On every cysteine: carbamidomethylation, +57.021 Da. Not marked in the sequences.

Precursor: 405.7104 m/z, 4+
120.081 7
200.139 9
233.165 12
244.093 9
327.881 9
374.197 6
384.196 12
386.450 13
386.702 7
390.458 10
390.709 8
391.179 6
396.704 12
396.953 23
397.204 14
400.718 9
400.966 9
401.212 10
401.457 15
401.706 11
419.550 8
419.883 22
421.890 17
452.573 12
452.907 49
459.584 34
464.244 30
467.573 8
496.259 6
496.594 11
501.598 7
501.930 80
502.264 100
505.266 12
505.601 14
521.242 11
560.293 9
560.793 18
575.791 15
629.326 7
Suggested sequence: DQLISHQRTHAGEK
Estimated probability: 0.90
Elemental formula: C67H110N24O23
Calculated monoisotopic mass: 1618.8176 Da
Mass error: -3.1 ppm
Explained intensity: 19%
Bond coverage: 3 of 13
Stretches of unproven order: D1-Q2, S5-K14
Ion assignments: 575.79 (y_10++); 384.20 (y_10+++); 421.89 (y_11+++); 459.58 (y_12+++); 244.09 (b_2); 390.71 (y_7-H2O++); 401.21 (p-H2O++++); 401.46 (p-NH3++++); 401.71 (p-NH3++++ isotope)

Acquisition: Sample details: run type: standard. The peptide ions were fragmented by HCD. These are synthetic peptides, not a digest.